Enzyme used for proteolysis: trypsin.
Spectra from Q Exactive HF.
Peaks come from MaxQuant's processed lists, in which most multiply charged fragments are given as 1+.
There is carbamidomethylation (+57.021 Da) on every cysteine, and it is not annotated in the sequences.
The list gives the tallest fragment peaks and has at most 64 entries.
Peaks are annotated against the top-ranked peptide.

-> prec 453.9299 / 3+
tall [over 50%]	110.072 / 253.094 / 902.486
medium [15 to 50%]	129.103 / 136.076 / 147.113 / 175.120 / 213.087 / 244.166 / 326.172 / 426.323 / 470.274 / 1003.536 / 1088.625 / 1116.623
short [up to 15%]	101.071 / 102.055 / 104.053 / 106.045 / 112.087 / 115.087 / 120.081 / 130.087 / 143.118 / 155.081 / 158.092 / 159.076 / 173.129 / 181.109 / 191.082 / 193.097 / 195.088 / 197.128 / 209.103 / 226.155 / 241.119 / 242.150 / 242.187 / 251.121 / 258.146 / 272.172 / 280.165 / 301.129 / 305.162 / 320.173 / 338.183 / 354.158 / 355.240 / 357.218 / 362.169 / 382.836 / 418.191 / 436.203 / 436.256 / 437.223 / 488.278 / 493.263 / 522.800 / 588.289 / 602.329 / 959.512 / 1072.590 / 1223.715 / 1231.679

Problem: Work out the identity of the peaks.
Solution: 147.113 [y1 +K] | 244.166 [y2 +P] | 902.486 [b7] | 1003.536 [b8 +T] | 1116.623 [b9 +L] | 129.103 [y1-H2O] | 130.087 [y1-NH3] | 226.155 [y2-H2O] | 1072.590 [y9-H2O] | 493.263 [b8-H2O^2+] | 1088.625 [a9] | 362.169 [int PYT] | 112.087 [imm. R-NH3] | 136.076 [imm. Y]

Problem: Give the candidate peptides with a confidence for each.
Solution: RLRPYTDTLPK
Match confidence: 99%
Could also be: none found

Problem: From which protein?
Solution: Bifunctional IPC transferase and DIPP synthase (spsI2, A0ABY3YVY7), residues 13 to 23.

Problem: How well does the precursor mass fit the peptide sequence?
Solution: Theoretical m/z = 453.9296, thus error = +0.6 ppm.

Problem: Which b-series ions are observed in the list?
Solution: b7, b8 and b9.

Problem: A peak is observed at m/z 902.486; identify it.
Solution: The ion b7 accounts for m/z 902.486: the first 7 residues (RLRPYTD), charge 1+.